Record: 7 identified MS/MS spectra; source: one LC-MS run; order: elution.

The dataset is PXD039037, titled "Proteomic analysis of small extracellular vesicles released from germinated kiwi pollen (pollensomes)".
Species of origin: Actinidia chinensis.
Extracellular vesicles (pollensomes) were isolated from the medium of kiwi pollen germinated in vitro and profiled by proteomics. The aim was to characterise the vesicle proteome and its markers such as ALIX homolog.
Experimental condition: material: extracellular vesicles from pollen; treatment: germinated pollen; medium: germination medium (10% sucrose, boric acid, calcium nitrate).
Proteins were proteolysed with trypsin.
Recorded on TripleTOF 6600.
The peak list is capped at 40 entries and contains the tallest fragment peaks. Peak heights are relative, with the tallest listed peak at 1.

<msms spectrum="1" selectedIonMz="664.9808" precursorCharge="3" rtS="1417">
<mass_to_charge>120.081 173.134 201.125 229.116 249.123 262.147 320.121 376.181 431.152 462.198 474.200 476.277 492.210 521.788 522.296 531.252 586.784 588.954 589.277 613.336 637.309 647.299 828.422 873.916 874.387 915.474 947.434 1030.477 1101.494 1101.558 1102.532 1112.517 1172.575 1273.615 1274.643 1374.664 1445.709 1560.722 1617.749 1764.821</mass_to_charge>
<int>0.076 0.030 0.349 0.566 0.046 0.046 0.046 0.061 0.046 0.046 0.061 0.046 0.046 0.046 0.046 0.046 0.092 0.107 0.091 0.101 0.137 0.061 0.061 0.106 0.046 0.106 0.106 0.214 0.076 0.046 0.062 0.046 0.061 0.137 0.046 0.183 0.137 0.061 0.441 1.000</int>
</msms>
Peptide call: VEFGDATTAADSSGAHTISR
Assignment confidence: 99%
Annotated peaks: imm F (120.081), a2 (201.125), b2 (229.116), y2 (262.147), int(FGD) (320.121), b3 (376.181), y4 (476.277), y12(2+) (586.784), y5 (613.336), y13(2+) (637.309), y8 (828.422), y18-H2O(2+) (873.916), b9-H2O (874.387), y9 (915.474), y19(2+) (947.434), y10 (1030.477), y12 (1172.575), y13 (1273.615), y14 (1374.664), y15 (1445.709), y16 (1560.722), y17 (1617.749), y18 (1764.821)

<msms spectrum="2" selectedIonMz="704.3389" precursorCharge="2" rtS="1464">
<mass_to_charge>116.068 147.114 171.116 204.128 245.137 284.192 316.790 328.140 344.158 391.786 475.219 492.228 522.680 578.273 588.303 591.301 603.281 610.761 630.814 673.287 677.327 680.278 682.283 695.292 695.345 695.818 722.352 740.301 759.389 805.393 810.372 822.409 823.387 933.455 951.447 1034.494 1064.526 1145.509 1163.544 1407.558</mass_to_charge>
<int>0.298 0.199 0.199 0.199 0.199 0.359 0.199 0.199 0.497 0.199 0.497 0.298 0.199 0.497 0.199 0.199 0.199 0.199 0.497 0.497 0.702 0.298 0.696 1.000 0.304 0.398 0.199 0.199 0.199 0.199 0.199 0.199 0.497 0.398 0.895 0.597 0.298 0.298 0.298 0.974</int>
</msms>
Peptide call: FPETQQVSNMAR
Assignment confidence: 99%
Annotated peaks: b4 (475.219), y5 (578.273), b5 (603.281), y11(2+) (630.814), y6 (677.327), parent-H2O(2+) (695.345), parent-NH3(2+) (695.818), y7 (805.393), y8 (933.455), y9 (1034.494), b10-NH3 (1145.509), y10 (1163.544)

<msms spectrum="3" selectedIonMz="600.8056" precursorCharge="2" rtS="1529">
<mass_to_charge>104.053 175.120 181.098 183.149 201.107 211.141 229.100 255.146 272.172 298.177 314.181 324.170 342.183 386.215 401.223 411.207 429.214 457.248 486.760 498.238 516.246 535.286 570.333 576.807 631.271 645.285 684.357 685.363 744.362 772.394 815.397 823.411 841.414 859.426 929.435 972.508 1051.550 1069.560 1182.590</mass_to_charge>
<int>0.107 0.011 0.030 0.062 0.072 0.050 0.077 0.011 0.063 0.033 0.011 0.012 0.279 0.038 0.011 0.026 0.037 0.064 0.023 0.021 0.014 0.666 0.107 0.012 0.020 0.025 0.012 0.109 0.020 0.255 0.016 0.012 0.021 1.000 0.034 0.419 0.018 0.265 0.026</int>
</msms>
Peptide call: MPISSDLANPR
Assignment confidence: 99%
Annotated peaks: imm M (104.053), y1 (175.120), a2 (201.107), b2 (229.100), y2-NH3 (255.146), y2 (272.172), int(PIS) (298.177), b3-H2O (324.170), b3 (342.183), y3 (386.215), a4 (401.223), b4-H2O (411.207), b4 (429.214), y4 (457.248), y9(2+) (486.760), b5-H2O (498.238), b5 (516.246), y10(2+) (535.286), y5 (570.333), b6 (631.271), y6 (685.363), b7 (744.362), y7 (772.394), b8 (815.397), y8-H2O (841.414), y8 (859.426), b9 (929.435), y9 (972.508), y10-H2O (1051.550), y10 (1069.560)

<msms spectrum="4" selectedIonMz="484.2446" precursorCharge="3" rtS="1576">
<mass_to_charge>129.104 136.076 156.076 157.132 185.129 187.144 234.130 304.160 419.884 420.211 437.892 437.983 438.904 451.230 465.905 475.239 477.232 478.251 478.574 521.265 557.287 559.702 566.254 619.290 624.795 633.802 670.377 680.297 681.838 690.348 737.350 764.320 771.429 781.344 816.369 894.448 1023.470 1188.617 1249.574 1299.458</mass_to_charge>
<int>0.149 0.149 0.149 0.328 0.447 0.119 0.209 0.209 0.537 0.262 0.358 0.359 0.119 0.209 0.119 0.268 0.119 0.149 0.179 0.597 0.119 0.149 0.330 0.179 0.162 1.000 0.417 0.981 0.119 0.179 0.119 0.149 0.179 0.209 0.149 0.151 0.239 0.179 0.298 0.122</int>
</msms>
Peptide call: ALDKELTNDFER
Assignment confidence: 99%
Annotated peaks: a2 (157.132), b2 (185.129), y2 (304.160), y3 (451.230), parent-NH3(3+) (478.574), b5 (557.287), y4 (566.254), y10-H2O(2+) (624.795), y10(2+) (633.802), b6 (670.377), y5 (680.297), y11-NH3(2+) (681.838), y11(2+) (690.348), y6-NH3 (764.320), b7 (771.429), y6 (781.344), y7 (894.448), y8 (1023.470), y10-NH3 (1249.574)

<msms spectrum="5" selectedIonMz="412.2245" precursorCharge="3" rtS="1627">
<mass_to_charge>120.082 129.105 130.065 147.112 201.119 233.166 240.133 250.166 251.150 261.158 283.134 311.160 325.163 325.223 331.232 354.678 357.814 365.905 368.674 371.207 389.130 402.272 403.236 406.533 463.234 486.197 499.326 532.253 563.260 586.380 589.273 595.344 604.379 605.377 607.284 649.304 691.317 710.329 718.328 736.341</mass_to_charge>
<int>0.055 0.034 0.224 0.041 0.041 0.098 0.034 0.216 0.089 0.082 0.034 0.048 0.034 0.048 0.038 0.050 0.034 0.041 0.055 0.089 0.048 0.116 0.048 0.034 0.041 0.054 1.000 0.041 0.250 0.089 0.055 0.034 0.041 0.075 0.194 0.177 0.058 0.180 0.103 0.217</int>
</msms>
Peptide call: LHPDWSPAAIK
Assignment confidence: 99%
Annotated peaks: y1 (147.112), int(PAA) (240.133), y5(2+) (250.166), b2 (251.150), b5(2+) (325.163), y3 (331.232), b6(2+) (368.674), y4 (402.272), b4 (463.234), int(PDWS) (486.197), y5 (499.326), b5 (649.304), b6-H2O (718.328), b6 (736.341)

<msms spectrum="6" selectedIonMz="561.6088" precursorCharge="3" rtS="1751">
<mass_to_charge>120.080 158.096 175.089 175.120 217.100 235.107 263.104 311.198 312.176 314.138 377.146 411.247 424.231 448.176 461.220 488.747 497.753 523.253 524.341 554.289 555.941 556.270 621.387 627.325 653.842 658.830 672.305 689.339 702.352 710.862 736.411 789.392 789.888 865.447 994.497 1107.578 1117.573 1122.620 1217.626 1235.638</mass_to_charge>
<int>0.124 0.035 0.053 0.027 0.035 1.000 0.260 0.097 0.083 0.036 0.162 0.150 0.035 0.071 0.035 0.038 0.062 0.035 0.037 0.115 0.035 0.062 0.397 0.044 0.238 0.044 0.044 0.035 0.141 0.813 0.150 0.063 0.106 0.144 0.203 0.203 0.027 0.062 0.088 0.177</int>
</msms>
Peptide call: DFNAQLEEDPIVHR
Assignment confidence: 99%
Annotated peaks: imm F (120.080), y1 (175.120), a2 (235.107), b2 (263.104), y5(2+) (311.198), y2 (312.176), b3 (377.146), y3 (411.247), y7-H2O(2+) (424.231), b4 (448.176), y8-H2O(2+) (488.747), y8(2+) (497.753), y9(2+) (554.289), parent-NH3(3+) (555.941), parent-NH3(3+) iso1 (556.270), y5 (621.387), y11(2+) (653.842), b6-NH3 (672.305), b6 (689.339), y12-NH3(2+) (702.352), y12(2+) (710.862), y6 (736.411), y7 (865.447), y8 (994.497), y9 (1107.578), y10-H2O (1217.626), y10 (1235.638)

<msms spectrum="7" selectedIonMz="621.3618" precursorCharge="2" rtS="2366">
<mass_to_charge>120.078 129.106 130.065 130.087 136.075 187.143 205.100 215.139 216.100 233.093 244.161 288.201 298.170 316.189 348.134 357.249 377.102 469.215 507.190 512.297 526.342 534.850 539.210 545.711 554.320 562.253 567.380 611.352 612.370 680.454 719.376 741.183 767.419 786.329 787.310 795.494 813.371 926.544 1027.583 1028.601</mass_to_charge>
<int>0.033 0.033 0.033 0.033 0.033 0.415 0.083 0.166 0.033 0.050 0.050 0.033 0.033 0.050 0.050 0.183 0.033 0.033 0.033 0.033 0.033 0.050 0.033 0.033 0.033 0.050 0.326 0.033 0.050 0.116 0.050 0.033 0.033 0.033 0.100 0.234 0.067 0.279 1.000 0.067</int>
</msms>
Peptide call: TITMDIPLPLK
Assignment confidence: 99%
Annotated peaks: y1-NH3 (130.087), a2 (187.143), int(TM-CO) (205.100), b2 (215.139), int(TM) (233.093), b3 (316.189), y3 (357.249), b5 (562.253), y5 (567.380), y7 (795.494), y8 (926.544), y9 (1027.583)